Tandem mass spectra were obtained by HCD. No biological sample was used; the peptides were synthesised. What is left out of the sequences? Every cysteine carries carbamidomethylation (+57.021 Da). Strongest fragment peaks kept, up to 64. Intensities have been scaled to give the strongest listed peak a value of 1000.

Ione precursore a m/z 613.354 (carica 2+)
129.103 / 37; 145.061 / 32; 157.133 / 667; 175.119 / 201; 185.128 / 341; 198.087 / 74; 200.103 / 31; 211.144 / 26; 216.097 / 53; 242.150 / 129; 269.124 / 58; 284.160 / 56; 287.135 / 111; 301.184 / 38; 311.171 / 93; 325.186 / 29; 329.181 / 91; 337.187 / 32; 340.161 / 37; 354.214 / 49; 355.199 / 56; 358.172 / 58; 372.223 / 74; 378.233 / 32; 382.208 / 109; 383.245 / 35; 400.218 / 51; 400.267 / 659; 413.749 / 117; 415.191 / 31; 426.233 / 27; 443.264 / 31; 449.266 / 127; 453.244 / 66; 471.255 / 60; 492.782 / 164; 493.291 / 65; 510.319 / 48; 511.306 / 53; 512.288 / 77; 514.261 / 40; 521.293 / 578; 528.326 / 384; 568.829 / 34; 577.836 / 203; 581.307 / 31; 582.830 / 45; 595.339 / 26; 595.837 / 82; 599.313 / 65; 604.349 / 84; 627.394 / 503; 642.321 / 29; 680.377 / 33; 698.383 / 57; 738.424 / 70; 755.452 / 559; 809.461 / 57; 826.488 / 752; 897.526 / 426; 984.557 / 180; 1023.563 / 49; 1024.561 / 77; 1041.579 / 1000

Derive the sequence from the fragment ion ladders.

The precursor at m/z 613.354, charge 2+, has a neutral mass of 1224.693 Da.

y ladder (C-terminus first), start = water + proton (19.018):
y1 175.119: +156.101 = R
y3 400.267: +225.148 = possibly K + P
y4 528.326: +128.059 = Q
y5 627.394: +99.068 = V
y6 755.452: +128.058 = Q
y7 826.488: +71.036 = A
y8 897.526: +71.038 = A
y9 984.557: +87.031 = S
y10 1041.579: +57.022 = G
Final y -> MH+: 184.12 = possibly A + L/I

b series, N-terminal residue first, counted from a proton (1.007):
b2 185.128: +184.121 = possibly A + L/I
b3 242.150: +57.022 = G
b4 329.181: +87.031 = S
b5 400.218: +71.037 = A
b6 471.255: +71.037 = A
b7 599.313: +128.058 = Q
b8 698.383: +99.070 = V

From these steps alone: [184.121]GSAAQVQ[225.148]R.

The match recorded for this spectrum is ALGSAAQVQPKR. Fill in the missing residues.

Gap 184.121 -> AL (184.121)
Gap 225.148 -> PK (225.148)
Whole peptide: calculated 1224.694 Da, measured 1224.693.

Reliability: 0.99
Fragment matches:
145.061  int. GS
157.133  a2
175.119  y1
185.128  b2
198.087  int. GSA-H2O
200.103  int. AQ
216.097  int. GSA
242.150  b3
287.135  int. GSAA
301.184  a4
311.171  b4-H2O
325.186  int. VQP
329.181  b4
354.214  int. QPK
358.172  int. SAAQ
372.223  a5
378.233  y6++
382.208  b5-H2O
400.218  b5
400.267  y3
413.749  y7++
443.264  a6
449.266  y8++
453.244  b6-H2O
471.255  b6
492.782  y9++
512.288  y10-H2O++
521.293  y10++
528.326  y4
568.829  y11-H2O++
577.836  y11++
581.307  b7-H2O
599.313  b7
604.349  precursor-H2O++
627.394  y5
680.377  b8-H2O
698.383  b8
738.424  y6-NH3
755.452  y6
809.461  y7-NH3
826.488  y7
897.526  y8
984.557  y9
1023.563  y10-H2O
1024.561  y10-NH3
1041.579  y10